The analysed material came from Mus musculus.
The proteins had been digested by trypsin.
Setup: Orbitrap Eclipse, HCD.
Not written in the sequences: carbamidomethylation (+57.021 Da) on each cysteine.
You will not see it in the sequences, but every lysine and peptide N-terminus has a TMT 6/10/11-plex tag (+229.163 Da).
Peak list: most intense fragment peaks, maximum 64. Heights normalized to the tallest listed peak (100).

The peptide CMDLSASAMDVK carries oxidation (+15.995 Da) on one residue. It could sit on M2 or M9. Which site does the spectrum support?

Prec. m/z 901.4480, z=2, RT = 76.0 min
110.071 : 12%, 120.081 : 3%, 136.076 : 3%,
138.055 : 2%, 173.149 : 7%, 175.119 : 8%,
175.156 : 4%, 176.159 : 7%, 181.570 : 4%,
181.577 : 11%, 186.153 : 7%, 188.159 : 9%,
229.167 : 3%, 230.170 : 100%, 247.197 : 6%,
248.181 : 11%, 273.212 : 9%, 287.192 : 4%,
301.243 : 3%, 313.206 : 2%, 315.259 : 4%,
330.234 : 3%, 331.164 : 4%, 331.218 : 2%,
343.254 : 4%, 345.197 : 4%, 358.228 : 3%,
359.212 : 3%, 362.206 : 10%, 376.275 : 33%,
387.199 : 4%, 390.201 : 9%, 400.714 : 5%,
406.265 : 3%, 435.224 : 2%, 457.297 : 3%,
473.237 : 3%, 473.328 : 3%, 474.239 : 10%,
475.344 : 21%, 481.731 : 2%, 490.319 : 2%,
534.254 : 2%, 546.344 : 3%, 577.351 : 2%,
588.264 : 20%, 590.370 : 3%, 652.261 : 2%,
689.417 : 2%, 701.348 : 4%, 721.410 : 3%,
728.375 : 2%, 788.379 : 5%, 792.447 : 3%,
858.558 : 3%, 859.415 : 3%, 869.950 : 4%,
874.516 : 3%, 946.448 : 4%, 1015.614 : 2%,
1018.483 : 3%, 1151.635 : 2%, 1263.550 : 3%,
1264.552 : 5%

Modification site M2, peptide CM[Oxidation]DLSASAMDVK. There is a fit between b3 at 652.261, y4 at 721.410 and y5 at 792.447 and M2, and none between b3 at 652.261, y4 at 721.410 and y5 at 792.447 and M9.

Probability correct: 99%
Fragment annotation: whole tag (230.170), a1 (362.206), y1 (376.275), b1 (390.201), b2-CH4SO (473.237), y2 (475.344), b3-CH4SO (588.264), y3 (590.370), b3 (652.261), b4-CH4SO (701.348), y4 (721.410), b5-CH4SO (788.379), y5 (792.447), b6-CH4SO (859.415), b7-CH4SO (946.448), b10-CH4SO (1263.550)